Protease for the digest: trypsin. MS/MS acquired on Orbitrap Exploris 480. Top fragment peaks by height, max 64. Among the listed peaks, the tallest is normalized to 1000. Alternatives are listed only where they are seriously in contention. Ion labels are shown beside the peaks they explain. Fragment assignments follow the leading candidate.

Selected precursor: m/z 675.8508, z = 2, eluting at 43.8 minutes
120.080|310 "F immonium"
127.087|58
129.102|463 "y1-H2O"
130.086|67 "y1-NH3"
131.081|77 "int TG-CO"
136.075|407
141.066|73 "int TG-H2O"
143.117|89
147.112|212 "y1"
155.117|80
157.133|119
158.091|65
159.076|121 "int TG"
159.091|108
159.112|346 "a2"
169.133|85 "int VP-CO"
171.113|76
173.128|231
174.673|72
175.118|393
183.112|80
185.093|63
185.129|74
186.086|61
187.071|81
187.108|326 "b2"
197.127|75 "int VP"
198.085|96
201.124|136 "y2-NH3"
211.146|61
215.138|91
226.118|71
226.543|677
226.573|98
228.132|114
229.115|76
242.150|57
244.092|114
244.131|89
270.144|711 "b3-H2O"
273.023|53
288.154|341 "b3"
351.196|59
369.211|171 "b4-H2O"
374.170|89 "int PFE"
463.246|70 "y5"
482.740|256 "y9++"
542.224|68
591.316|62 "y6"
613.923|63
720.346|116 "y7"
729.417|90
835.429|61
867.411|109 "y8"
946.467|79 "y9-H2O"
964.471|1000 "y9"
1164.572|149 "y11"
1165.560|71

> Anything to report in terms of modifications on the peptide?
No reportable modification.

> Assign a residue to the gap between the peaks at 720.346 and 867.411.
With a residue mass of 147.068, phenylalanine (F) matches the gap of 147.065.

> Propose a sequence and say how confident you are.
- SVTVPFEQTGSAK 99%

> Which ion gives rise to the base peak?
Peak at m/z 964.471, assigned y9: the last 9 residues (PFEQTGSAK), charge 1+.